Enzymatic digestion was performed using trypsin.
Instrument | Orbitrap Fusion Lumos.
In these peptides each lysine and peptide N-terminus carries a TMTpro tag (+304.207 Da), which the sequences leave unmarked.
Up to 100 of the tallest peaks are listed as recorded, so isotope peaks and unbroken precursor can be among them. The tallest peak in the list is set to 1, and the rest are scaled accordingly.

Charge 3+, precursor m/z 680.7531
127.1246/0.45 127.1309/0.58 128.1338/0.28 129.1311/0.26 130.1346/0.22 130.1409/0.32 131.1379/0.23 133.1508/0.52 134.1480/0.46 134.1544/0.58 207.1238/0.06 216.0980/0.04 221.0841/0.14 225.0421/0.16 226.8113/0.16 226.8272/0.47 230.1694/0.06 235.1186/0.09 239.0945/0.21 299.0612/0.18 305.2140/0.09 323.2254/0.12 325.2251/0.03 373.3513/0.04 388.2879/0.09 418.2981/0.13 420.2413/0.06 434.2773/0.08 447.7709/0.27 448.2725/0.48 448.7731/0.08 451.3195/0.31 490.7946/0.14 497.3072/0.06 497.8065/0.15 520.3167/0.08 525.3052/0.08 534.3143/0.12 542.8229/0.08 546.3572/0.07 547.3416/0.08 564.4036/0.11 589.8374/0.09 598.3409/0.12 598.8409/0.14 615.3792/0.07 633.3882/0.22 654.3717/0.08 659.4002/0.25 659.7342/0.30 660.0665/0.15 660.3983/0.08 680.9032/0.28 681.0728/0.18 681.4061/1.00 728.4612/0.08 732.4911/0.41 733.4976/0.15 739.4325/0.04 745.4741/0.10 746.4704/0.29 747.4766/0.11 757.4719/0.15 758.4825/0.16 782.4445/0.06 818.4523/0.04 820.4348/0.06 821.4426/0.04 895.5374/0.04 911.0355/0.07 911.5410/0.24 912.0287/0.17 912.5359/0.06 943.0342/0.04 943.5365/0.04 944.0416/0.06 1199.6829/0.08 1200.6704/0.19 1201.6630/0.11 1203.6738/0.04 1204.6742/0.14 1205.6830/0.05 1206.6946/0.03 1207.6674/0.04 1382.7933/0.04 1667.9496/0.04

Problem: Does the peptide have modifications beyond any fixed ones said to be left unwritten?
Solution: None to report.

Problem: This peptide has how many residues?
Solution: It contains 13 residues.

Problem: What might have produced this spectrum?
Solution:
  IQSLPHSQLPALK, high

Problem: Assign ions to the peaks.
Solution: [(127.1246, "reporter ion"), (127.1309, "reporter ion"), (128.1338, "reporter ion"), (129.1311, "reporter ion"), (130.1346, "reporter ion"), (130.1409, "reporter ion"), (131.1379, "reporter ion"), (133.1508, "reporter ion"), (134.1480, "reporter ion"), (134.1544, "reporter ion"), (305.2140, "whole tag"), (418.2981, "b1"), (451.3195, "y1"), (490.7946, "b6++"), (525.3052, "b7-H2O++"), (534.3143, "b7++"), (546.3572, "b2"), (564.4036, "y2"), (598.3409, "b8++"), (598.8409, "b8++ isotope"), (615.3792, "b3-H2O"), (633.3882, "b3"), (728.4612, "b4-H2O"), (732.4911, "y4"), (733.4976, "y4 isotope"), (739.4325, "y11-NH3++"), (746.4704, "b4"), (747.4766, "b4 isotope")]

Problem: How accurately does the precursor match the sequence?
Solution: Taking 680.7536 as the calculated m/z, the error equals -0.7 ppm.

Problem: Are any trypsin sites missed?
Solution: Zero missed sites.

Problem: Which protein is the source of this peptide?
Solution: Putative mechano-sensitive ion channel (Bd0157, Q6MRD1), residues 41 to 53.

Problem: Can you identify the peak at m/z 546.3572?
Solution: m/z 546.3572 is labelled b2, which refers to the first 2 residues (IQ), charge 1+.